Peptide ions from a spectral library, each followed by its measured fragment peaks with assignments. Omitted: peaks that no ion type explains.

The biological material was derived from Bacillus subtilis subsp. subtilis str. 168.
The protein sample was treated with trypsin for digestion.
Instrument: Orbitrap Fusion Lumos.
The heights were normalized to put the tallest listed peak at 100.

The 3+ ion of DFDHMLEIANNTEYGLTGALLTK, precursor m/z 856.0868
216.098; I=9 <internal NT>
248.160; I=28 <y2>
361.245; I=20 <y3>
474.329; I=12 <y4>
515.188; I=10 <b4>
602.387; I=49 <y6>
646.229; I=17 <b5>
650.785; I=15 <b11++>
692.304; I=24 <b12-H2O++>
692.803; I=27 <b12-H2O++ 13C>
701.309; I=47 <b12++>
703.435; I=58 <y7>
756.825; I=20 <b13-H2O++>
757.321; I=22 <b13-NH3++>
759.313; I=21 <b6>
765.831; I=15 <b13++>
816.519; I=30 <y8>
847.362; I=17 <b14++>
850.085; I=19 <prec-H2O+++>
850.416; I=69 <prec-NH3+++>
873.540; I=100 <y9>
888.355; I=50 <b7>
982.939; I=12 <b17++>
983.436; I=18 <b8-H2O>
1001.439; I=62 <b8>
1036.603; I=100 <y10>
1072.477; I=36 <b9>
1165.645; I=40 <y11>
1186.521; I=25 <b10>
1266.693; I=17 <y12>
1530.650; I=16 <b13>
Match confidence: 99%